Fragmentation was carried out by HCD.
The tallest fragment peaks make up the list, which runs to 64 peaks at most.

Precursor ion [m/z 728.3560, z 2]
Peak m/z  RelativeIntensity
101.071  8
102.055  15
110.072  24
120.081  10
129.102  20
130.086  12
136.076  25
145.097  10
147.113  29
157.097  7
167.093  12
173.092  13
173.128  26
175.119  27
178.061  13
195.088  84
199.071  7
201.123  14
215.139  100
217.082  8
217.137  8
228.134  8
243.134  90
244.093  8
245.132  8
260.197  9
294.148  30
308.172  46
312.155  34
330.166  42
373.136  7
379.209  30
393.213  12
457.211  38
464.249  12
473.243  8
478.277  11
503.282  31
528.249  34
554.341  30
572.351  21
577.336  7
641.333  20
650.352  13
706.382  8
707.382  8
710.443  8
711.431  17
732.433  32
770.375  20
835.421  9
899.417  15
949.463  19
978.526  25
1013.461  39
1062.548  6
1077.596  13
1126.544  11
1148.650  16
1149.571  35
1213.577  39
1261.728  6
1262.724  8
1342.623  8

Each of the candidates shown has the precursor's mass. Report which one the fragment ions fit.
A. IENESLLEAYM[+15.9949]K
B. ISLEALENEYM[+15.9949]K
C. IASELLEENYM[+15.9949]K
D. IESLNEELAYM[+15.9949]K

IESLNEELAYM[+15.9949]K, choice D.

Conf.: very strong
Matched peaks:
* 147.113 = y1+
* 294.148 = y2+
* 457.211 = y3+
* 528.249 = y4+
* 641.333 = y5+
* 770.375 = y6+
* 899.417 = y7+
* 1013.461 = y8+
* 1126.544 = y9+
* 1213.577 = y10+
* 1342.623 = y11+
* 243.134 = b2+
* 330.166 = b3+
* 129.102 = y1-H2O+
* 130.086 = y1-NH3+
* 393.213 = y3-CH4SO+
* 464.249 = y4-CH4SO+
* 577.336 = y5-CH4SO+
* 706.382 = y6-CH4SO+
* 835.421 = y7-CH4SO+
* 949.463 = y8-CH4SO+
* 1062.548 = y9-CH4SO+
* 1149.571 = y10-CH4SO+
* 312.155 = b3-H2O+
* 215.139 = a2+
* 173.128 = int SL-CO
* 199.071 = int ES-H2O
* 201.123 = int SL
* 217.082 = int ES
* 228.134 = int LN
* 244.093 = int NE
* 373.136 = int NEE
* 102.055 = imm. E
* 136.076 = imm. Y